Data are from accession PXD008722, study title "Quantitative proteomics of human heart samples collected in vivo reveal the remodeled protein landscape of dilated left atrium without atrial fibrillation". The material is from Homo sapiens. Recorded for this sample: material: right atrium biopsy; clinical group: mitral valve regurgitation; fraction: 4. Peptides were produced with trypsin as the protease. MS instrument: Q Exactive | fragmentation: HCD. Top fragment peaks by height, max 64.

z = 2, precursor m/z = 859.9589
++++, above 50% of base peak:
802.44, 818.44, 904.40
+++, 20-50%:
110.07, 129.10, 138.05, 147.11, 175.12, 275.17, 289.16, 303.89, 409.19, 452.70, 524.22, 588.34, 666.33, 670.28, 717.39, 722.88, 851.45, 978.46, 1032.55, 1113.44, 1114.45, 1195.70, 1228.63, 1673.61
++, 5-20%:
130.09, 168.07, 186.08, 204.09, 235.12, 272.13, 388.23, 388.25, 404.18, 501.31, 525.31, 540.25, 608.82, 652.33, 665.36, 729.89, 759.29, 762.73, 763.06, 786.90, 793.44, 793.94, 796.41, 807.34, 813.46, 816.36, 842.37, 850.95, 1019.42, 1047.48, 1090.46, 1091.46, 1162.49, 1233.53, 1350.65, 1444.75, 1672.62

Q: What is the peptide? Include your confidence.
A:
#1 DHRN[+0.9840]KAMINLHIQK [95%]

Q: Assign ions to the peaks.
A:
imm. H	110.07
y(1)-H2O	129.10
y(1)-NH3	130.09
y(1)	147.11
y(2)	275.17
y(3)	388.25
b(3)	409.19
b(4)	524.22
y(4)	525.31
b(11)++	666.33
b(12)++	722.88
b(13)++	786.90
y(13)-NH3++	793.94
y(13)++	802.44
parent-H2O++	850.95
parent-NH3++	851.45
y(10)	1195.70
b(12)	1444.75

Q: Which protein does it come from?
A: CDGSH iron-sulfur domain-containing protein 1 (CISD1, Q9NZ45), residues 38 to 51.

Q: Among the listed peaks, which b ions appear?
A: b3, b4, b11, b12 and b13.